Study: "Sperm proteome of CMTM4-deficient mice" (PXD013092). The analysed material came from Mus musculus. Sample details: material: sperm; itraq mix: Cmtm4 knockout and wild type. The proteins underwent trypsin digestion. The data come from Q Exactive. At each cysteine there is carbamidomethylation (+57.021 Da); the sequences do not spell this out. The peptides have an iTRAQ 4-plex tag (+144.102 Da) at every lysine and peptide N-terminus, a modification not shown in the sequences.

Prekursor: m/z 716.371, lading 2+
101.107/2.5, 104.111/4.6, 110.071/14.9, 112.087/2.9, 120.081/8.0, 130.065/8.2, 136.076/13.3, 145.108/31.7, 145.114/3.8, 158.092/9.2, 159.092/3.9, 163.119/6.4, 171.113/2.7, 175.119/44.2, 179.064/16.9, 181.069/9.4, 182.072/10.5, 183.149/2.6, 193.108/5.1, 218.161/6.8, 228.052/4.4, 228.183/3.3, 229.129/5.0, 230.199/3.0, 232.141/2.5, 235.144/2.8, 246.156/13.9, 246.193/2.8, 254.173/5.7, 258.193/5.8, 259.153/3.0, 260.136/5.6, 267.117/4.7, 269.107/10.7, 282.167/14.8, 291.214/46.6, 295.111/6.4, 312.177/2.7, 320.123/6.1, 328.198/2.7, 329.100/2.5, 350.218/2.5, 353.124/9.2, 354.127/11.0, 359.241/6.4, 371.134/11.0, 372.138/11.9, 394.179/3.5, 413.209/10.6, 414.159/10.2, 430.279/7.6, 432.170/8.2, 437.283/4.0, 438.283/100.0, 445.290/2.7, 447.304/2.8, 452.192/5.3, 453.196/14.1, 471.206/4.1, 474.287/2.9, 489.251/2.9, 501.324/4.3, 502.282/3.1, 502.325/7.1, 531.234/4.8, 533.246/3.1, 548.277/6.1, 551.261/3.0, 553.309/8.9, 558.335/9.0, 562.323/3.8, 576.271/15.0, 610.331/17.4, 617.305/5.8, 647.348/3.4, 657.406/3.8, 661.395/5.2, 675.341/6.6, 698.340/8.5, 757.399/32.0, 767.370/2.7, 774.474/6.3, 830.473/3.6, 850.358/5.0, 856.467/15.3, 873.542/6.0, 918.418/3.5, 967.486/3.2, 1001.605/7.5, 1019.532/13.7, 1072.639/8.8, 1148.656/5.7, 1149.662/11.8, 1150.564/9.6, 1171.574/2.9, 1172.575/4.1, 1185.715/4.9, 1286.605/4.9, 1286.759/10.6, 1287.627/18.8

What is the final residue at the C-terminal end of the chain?
Lysine, written K.

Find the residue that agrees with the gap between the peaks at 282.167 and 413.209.
Spacing 131.042 -> methionine (M), residue mass 131.040.

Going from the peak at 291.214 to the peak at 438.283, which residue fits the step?
Here the gap is 147.069, a match for phenylalanine (F) with its residue mass of 147.068.

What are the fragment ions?
291.21,y1 +K
438.28,y2 +F
553.31,y3 +D
610.33,y4 +G
757.40,y5 +F
856.47,y6 +V
1019.53,y7 +Y
1150.56,y8 +M
282.17,b1 +H
413.21,b2 +M
576.27,b3 +Y
675.34,b4 +V
254.17,a1
548.28,a3
647.35,a4
320.12,internal FGD
394.18,internal MYV
110.07,imm. H
120.08,imm. F
136.08,imm. Y
145.11,tag ion

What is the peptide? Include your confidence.
HMYVFGDFK, very high, 99%

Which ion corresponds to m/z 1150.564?
Identity of m/z 1150.564: y8 - the last 8 residues (MYVFGDFK), charge 1+.